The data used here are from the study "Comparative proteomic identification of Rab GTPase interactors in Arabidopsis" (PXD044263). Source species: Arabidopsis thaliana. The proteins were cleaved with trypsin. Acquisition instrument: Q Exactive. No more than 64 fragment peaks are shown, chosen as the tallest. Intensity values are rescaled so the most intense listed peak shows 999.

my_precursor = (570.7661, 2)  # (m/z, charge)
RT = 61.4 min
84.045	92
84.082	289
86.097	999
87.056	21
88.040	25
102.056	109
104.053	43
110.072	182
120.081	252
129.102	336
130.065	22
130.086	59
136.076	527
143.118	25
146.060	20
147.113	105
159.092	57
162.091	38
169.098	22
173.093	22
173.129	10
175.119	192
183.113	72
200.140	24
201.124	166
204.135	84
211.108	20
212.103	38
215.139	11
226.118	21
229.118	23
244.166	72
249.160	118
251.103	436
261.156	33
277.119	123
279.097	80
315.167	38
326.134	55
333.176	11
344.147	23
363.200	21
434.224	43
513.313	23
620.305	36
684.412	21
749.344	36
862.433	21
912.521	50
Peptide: DYLEWTEGK
Match probability: 0.99
Next best: none
Calculated mass: 1139.5135 Da
Matched intensity: 66%
Bond coverage: 7 of 8
Order taken from the database: D1-Y2
Annotation: E-H2O immonium = 84.045, K-NH3 immonium = 84.082, L/I immonium = 86.097, a1 = 88.040, E immonium = 102.056, y1-H2O = 129.102, y1-NH3 = 130.086, Y immonium = 136.076, y1 = 147.113, W immonium = 159.092, y2 = 204.135, a2 = 251.103, b2 = 279.097, y3-H2O = 315.167, y3 = 333.176, y4 = 434.224, y5 = 620.305, y6 = 749.344, y7 = 862.433